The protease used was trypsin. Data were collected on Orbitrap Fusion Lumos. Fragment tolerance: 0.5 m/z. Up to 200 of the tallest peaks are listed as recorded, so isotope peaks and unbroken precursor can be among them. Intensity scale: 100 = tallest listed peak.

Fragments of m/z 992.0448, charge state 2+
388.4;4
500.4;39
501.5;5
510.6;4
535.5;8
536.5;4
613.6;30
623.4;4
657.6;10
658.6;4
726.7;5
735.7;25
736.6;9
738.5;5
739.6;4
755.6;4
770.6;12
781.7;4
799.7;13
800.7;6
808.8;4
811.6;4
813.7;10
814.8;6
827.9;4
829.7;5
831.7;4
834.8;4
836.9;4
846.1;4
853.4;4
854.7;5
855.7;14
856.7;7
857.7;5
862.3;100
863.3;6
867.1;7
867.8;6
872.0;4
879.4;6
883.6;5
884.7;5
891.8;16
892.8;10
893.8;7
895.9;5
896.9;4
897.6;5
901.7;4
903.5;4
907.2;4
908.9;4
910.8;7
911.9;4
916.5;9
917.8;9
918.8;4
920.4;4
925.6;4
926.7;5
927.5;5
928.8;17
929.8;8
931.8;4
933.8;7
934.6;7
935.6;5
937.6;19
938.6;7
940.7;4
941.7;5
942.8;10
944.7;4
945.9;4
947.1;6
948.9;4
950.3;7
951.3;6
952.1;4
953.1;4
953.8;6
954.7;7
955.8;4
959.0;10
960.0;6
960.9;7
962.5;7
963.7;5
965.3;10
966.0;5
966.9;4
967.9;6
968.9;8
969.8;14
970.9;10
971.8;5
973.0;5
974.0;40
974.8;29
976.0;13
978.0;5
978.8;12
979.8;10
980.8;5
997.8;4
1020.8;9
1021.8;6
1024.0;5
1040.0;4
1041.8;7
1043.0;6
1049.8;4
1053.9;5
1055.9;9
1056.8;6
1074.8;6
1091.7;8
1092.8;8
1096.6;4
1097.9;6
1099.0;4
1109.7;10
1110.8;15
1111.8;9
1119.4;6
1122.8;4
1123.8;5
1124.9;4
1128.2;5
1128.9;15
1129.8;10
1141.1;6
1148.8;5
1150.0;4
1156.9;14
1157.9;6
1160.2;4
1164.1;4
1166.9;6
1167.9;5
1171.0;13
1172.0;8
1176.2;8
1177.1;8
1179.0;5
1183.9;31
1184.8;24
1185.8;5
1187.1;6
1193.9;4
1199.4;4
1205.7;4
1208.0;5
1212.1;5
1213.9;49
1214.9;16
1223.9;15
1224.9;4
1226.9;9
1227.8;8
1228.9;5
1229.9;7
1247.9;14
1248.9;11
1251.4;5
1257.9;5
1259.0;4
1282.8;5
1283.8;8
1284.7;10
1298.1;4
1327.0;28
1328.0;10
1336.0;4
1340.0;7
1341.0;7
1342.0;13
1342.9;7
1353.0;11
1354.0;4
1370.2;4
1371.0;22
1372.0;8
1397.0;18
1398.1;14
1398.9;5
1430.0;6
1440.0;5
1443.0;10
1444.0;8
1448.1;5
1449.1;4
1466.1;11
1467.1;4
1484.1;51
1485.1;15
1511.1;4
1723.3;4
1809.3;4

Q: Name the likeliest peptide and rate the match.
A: FIPDAIIGDLDSILPEVR
ID confidence: firm, 99%
Not ruled out: none close

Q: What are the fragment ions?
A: y4 (500.4), y4+i (501.5), y5 (613.6), b6 (657.6), b6+i (658.6), y6 (726.7), b7 (770.6), a8 (799.7), y7 (813.7), y7+i (814.8), y16²⁺ (862.3), y8-H2O (910.8), y8-H2O+i (911.9), y8 (928.8), y8+i (929.8), b9 (942.8), y9 (1041.8), b10 (1055.9), b10+i (1056.8), y10 (1156.9), y10+i (1157.9), y11 (1213.9), y11+i (1214.9), b12 (1257.9), b12+i (1259.0), y12 (1327.0), y12+i (1328.0), b13-H2O (1353.0), b13-H2O+i (1354.0), b13 (1371.0), b13+i (1372.0), y13 (1440.0), b14-H2O (1466.1), b14-H2O+i (1467.1), b14 (1484.1), b14+i (1485.1), y14 (1511.1), b17 (1809.3)

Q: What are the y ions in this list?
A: y4, y5, y6, y7, y8, y9, y10, y11, y12, y13, y14 and y16.

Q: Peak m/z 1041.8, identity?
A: For m/z 1041.8, the assignment is y9: the last 9 residues (LDSILPEVR), charge 1+.

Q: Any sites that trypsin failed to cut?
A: No site was missed.

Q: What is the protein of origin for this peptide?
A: Thiamine pyrophosphokinase (SELMODRAFT_235596, D8SZC8), residues 73 to 90; it is shared, with other genes numbering 1.